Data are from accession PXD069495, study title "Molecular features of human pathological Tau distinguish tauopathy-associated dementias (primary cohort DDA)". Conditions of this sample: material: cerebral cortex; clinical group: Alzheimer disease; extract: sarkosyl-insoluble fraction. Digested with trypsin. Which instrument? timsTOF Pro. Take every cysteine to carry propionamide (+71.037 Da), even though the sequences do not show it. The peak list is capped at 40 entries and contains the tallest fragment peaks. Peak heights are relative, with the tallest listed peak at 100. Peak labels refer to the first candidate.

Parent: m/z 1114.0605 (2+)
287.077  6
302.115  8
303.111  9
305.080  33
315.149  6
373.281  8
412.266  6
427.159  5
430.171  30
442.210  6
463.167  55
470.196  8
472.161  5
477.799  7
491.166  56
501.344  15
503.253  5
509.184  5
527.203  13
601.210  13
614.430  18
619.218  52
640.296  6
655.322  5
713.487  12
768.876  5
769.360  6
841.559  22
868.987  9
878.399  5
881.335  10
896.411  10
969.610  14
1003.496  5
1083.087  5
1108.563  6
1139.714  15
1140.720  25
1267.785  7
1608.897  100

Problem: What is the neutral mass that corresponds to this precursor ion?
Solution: Take the m/z, subtract 1.00728, multiply what remains by 2, and you get 2226.106 Da.

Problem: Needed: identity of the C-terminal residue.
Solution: Lysine (K)

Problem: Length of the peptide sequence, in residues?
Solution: Length: 18 residues.

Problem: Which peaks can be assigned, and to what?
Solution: y3 373.281, y4 501.344, y5 614.430, y6 713.487, y7 841.559, y8 969.610, y10 1139.714, y11 1267.785, y14 1608.897, y15++ 868.987, b2 305.080, b3 491.166, b4 619.218, b3-CH4SO 427.159, b4-H2O 601.210, a3 463.167, DW internal 302.115, DWQ internal 430.171, PDEQGL internal 640.296

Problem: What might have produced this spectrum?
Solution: [+42.0106]-M[+15.9949]DWQPDEQGLQQVLQLLK
How sure: 99%

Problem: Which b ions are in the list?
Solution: b2, b3 and b4.

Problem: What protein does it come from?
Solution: Transportin-2 (TNPO2, O14787), residues 1 to 18.

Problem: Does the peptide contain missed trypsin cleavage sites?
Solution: Count: 0.